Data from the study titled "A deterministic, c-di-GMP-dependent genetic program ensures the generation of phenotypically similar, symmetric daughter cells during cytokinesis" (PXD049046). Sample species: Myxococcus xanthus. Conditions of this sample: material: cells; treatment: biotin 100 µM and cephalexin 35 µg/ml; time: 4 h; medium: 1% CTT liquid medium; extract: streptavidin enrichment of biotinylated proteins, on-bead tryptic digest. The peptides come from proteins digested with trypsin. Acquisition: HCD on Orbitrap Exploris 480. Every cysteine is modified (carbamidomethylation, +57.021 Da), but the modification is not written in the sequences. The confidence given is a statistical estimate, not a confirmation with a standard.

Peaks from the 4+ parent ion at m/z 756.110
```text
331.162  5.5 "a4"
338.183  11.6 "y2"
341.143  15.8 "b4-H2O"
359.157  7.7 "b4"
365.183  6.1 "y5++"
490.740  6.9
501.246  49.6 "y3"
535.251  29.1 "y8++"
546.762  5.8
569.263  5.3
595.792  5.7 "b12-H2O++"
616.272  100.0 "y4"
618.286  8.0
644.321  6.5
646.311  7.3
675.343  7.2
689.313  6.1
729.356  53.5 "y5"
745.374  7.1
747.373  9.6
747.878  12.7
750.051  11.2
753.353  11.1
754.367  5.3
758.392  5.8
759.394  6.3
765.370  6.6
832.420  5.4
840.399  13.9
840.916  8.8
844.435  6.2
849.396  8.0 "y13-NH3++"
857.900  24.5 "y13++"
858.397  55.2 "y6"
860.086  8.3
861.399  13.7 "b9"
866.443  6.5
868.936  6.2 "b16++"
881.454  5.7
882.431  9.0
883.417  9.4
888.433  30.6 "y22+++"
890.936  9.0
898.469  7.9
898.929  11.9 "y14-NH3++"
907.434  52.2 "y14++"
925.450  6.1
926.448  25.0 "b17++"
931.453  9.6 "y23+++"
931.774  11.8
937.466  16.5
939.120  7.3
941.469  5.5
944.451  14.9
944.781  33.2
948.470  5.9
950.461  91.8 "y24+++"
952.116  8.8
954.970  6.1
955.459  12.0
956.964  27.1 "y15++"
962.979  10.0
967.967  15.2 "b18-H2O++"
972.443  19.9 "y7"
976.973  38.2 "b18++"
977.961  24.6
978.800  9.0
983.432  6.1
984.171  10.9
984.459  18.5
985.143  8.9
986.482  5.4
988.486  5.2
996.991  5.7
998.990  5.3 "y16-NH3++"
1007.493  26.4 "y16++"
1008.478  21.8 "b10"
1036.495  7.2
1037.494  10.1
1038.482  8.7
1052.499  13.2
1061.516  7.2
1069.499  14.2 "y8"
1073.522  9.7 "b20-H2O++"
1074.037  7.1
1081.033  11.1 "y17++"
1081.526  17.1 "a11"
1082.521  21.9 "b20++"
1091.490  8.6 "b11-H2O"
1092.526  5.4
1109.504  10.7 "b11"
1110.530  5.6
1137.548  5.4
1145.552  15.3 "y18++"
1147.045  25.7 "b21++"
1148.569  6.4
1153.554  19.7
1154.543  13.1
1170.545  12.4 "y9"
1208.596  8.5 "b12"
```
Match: ATGESGTKEFTVVCRIDTPNELDYYR
Certainty: 99%
Not ruled out: none
Molecular formula: C130H201N35O46S | Calculated monoisotopic mass: 3020.4186 Da | Cleavages seen: 18 of 25 | Source protein: Aconitate hydratase (BHS09_06725, A0AAE6KQZ1) | Organism: Myxococcus xanthus | Measured neutral mass: 3020.411 Da | Order taken from the database: A1-T2, S5-K8, C14-I16, Y25-R26